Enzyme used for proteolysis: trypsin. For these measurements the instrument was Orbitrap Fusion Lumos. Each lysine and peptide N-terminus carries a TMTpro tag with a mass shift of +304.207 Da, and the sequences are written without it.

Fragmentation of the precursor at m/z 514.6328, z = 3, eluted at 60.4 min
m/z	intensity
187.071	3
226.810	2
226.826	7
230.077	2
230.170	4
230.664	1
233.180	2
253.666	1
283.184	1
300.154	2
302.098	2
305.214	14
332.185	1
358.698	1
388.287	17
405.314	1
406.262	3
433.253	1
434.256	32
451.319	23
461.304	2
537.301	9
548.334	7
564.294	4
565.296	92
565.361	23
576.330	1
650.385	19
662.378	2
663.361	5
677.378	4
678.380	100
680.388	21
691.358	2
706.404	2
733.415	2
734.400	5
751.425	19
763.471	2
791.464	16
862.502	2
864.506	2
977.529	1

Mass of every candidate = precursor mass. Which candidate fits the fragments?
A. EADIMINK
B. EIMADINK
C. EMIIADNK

It's C: EMIIADNK.

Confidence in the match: 0.99
Annotation:
y1 451.319
y2 565.361
y2²⁺ 283.184
y3 680.388
y4 751.425
y5 864.506
b1 434.256
b2 565.296
b3 678.380
b4 791.464
b5 862.502
b6 977.529
y2-NH3 548.334
y3-H2O 662.378
y3-NH3 663.361
y3-NH3²⁺ 332.185
y4-H2O 733.415
y4-NH3 734.400
a1 406.262
a2 537.301
a3 650.385
a4 763.471
internal AD 187.071
internal DN 230.077
internal IAD 300.154
whole tag 305.214